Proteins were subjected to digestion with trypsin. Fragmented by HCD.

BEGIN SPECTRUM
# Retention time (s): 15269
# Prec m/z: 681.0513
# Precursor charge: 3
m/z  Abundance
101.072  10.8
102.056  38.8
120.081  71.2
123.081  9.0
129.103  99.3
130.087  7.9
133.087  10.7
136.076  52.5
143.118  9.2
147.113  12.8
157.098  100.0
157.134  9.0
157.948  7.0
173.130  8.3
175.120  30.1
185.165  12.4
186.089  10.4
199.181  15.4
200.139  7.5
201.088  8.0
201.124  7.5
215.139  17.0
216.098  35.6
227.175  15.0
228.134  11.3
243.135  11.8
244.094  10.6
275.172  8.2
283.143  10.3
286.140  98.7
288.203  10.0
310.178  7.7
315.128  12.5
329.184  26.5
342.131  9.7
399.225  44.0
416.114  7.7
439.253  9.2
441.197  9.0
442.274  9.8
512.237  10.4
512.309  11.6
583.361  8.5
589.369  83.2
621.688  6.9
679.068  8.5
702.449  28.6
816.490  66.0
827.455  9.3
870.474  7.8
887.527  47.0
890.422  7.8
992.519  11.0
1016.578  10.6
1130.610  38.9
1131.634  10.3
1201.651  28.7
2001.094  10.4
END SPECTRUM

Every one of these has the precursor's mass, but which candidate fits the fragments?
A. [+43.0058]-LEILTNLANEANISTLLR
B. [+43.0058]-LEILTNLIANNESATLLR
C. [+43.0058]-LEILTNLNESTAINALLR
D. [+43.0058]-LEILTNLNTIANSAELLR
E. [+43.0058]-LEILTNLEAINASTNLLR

A
Matches (b and y ions) = 13 for A, 7 for B, 7 for C, 7 for D and 7 for E.

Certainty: almost certain
Matched peaks: E immonium = 102.056; a1 = 129.103; b1 = 157.098; internal IS-CO = 173.130; y1 = 175.120; internal AN = 186.089; internal IL-CO = 199.181; internal NL-CO = 200.139; internal EA = 201.088; internal IS = 201.124; internal LT = 215.139; internal TN = 216.098; internal IL = 227.175; internal NL = 228.134; internal EI = 243.135; internal NE = 244.094; b2 = 286.140; y2 = 288.203; internal ANE = 315.128; internal LTN = 329.184; b3 = 399.225; b4 = 512.309; y5 = 589.369; y6 = 702.449; y7 = 816.490; y8 = 887.527; y9 = 1016.578; y10 = 1130.610; y11 = 1201.651